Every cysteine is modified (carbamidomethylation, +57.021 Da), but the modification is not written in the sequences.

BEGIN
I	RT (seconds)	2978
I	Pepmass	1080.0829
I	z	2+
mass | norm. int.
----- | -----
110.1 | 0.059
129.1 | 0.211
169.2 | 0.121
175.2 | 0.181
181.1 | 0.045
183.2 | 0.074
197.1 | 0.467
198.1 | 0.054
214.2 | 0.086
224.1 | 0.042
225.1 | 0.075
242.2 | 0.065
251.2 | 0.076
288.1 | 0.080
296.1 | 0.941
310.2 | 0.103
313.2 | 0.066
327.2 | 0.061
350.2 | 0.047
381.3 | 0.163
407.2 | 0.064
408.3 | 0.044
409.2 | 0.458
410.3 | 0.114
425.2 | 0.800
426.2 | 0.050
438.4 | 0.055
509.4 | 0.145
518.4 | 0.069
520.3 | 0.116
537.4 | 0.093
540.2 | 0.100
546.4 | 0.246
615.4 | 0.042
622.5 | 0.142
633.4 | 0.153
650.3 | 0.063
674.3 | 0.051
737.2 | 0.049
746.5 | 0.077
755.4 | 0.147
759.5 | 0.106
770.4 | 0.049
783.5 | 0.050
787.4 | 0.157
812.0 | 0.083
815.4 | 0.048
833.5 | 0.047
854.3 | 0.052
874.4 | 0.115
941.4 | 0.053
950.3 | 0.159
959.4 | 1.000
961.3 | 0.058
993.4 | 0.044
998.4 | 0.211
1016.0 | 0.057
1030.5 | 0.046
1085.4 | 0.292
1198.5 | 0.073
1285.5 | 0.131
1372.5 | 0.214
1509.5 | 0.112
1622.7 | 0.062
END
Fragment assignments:
  288.1 y2
  425.2 y3
  540.2 y4
  854.3 y7
  941.4 y8
  998.4 y9
  1085.4 y10
  1198.5 y11
  1285.5 y12
  1372.5 y13
  1509.5 y14
  755.4 y14²⁺
  1622.7 y15
  812.0 y15²⁺
  959.4 y18²⁺
  1016.0 y19²⁺
  242.2 b2
  438.4 b4
  537.4 b5
  650.3 b6
  787.4 b7
  874.4 b8
  961.3 b9
  407.2 y3-H2O
  950.3 y18-H2O²⁺
  224.1 b2-H2O
  225.1 b2-NH3
  520.3 b5-NH3
  633.4 b6-NH3
  770.4 b7-NH3
  509.4 a5
  759.5 a7
  110.1 immonium H
  426.2 y3 13C
What it could be:
* KIPVVIHSSLSGSANEDHIR (99%)
Mass error: +0.8 ppm | Matched intensity: 55% | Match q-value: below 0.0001 | Residues the ladder does not order: P3-V4, A14-E16, I19-R20

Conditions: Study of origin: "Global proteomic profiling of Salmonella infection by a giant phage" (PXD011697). Origin (species): Salmonella phage SPN3US. Sample details: material: cells; medium: M9CA medium with glucose. Digestion protease: trypsin. Analysis was carried out on Orbitrap Fusion Lumos. Fragment m/z values are accurate only to about 0.5.